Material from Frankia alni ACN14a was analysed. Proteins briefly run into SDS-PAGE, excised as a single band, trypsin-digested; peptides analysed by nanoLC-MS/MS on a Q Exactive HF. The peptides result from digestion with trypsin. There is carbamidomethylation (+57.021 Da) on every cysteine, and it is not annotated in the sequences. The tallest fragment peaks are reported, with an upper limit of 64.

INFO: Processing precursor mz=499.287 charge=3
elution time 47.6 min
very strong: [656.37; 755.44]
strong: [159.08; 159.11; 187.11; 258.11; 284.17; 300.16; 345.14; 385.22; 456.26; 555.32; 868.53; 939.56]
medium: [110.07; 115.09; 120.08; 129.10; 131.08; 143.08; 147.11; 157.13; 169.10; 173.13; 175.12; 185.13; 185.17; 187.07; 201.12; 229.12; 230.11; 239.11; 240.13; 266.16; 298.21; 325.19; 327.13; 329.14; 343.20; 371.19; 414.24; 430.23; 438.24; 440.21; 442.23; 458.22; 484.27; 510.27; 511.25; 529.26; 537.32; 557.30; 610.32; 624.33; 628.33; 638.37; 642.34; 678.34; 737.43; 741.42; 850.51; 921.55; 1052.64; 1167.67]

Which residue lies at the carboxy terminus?
Lysine, K.

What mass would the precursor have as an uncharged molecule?
It is 1494.839 Da, since (m/z − 1.00728) × 3 gives that value.

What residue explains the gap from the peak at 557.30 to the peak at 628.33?
Gap 71.03: alanine (A), residue mass 71.04.

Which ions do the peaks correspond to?
y1 at 147.11; y2 at 284.17; y3 at 385.22; y4 at 456.26; y5 at 555.32; y6 at 656.37; y7 at 755.44; y8 at 868.53; y9 at 939.56; y10 at 1052.64; y11 at 1167.67; b2 at 187.11; b6 at 557.30; b7 at 628.33; b8 at 741.42; y1-H2O at 129.10; y2-H2O at 266.16; y4-H2O at 438.24; y5-H2O at 537.32; y6-H2O at 638.37; y7-H2O at 737.43; y8-H2O at 850.51; y9-H2O at 921.55; b2-H2O at 169.10; b3-H2O at 240.13; b7-H2O at 610.32; a2 at 159.11; AA-CO internal at 115.09; SA-CO internal at 131.08; AA internal at 143.08; LA-CO internal at 157.13; SA internal at 159.08; VT-CO internal at 173.13; LA internal at 185.13; AD internal at 187.07; VT internal at 201.12; DL internal at 229.12; SAA internal at 230.11; TH internal at 239.11; AAD internal at 258.11; LAL internal at 298.21; ADL internal at 300.16; SAAD internal at 345.14; AADL internal at 371.19; H immonium at 110.07

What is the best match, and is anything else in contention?
VSAADLALVTVATHK
Reliability: firm

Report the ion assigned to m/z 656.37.
That peak, m/z 656.37, is y6: the last 6 residues (TVATHK), charge 1+.

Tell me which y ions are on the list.
y1, y2, y3, y4, y5, y6, y7, y8, y9, y10 and y11.